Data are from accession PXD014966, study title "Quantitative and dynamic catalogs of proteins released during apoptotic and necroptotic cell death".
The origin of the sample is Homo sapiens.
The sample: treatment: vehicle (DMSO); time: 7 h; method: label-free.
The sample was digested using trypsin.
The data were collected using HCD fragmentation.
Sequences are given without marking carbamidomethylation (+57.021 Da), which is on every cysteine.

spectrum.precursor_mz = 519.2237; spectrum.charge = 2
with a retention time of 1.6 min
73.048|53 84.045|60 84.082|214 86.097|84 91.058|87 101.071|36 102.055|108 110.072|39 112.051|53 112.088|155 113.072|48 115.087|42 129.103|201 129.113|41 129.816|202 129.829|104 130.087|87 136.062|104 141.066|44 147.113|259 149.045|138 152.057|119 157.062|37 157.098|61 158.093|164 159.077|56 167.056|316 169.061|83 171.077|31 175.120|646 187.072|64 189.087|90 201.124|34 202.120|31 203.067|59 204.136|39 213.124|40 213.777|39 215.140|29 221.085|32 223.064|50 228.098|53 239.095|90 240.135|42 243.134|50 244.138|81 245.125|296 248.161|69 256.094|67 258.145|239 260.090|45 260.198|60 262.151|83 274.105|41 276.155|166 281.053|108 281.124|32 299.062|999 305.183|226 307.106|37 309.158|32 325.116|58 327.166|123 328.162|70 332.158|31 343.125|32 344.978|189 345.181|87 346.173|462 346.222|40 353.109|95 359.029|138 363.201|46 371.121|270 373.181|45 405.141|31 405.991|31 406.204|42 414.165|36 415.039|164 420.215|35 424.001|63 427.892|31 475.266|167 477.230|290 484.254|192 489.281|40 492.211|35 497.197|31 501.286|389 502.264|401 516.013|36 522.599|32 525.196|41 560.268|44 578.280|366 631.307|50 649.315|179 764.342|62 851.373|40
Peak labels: 84.05 (Imm-E-H2O), 84.08 (Imm-K-NH3), 102.06 (a1), 129.10 (y1-H2O), 130.09 (y1-NH3), 147.11 (y1), 159.08 (a2), 169.06 (b2-H2O), 187.07 (b2), 248.16 (y2), 256.09 (b3-H2O), 260.09 (int(GSD)), 274.11 (b3), 281.12 (y6-NH3++), 305.18 (y3), 371.12 (b4-H2O), 420.22 (y4), 477.23 (y5), 560.27 (y6-H2O), 578.28 (y6), 631.31 (y7-H2O), 649.32 (y7), 764.34 (y8), 851.37 (y9)
Matches:
1. EGSDATGDGTK (confidence 99%)
Molecular formula: C39H64N12O21
Error: +1.9 ppm
Bonds covered: 9 of 10
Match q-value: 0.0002
Protein: Asparagine--tRNA ligase, cytoplasmic (NARS1, O43776)
Protein positions: 12-22